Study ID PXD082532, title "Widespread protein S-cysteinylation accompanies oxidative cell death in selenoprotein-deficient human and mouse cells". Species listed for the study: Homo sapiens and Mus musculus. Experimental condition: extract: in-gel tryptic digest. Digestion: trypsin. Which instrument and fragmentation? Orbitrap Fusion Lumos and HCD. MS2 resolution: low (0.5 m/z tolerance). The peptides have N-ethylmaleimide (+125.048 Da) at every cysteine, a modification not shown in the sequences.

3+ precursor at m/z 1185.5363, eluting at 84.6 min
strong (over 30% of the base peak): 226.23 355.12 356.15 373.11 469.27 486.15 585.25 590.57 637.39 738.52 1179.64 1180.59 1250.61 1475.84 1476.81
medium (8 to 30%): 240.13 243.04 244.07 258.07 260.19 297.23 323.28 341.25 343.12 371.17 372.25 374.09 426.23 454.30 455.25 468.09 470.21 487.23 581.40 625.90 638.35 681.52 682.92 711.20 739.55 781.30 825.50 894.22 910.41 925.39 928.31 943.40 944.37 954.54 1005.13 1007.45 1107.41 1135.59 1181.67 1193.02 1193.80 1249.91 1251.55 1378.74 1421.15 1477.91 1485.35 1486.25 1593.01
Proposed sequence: [Carbamyl]-AEQDVENDLLDYDEEEEPQAPQESTPAPPKK
ID confidence: uncertain
Annotation:
ion	m/z
y4	469.27
y6	637.39
y7	738.52
y8	825.50
y9	954.54
y11	1179.64
y11^2	590.57
y12	1250.61
y12^2	625.90
y13	1378.74
y14	1475.84
y20^2	1135.59
y21^2	1193.02
y22^2	1249.91
y25^2	1421.15
y26^2	1485.35
b3-NH3	355.12
y4 13C	470.21
y6 13C	638.35
y7 13C	739.55
y11 13C	1180.59
y12 13C	1251.55
y14 13C	1476.81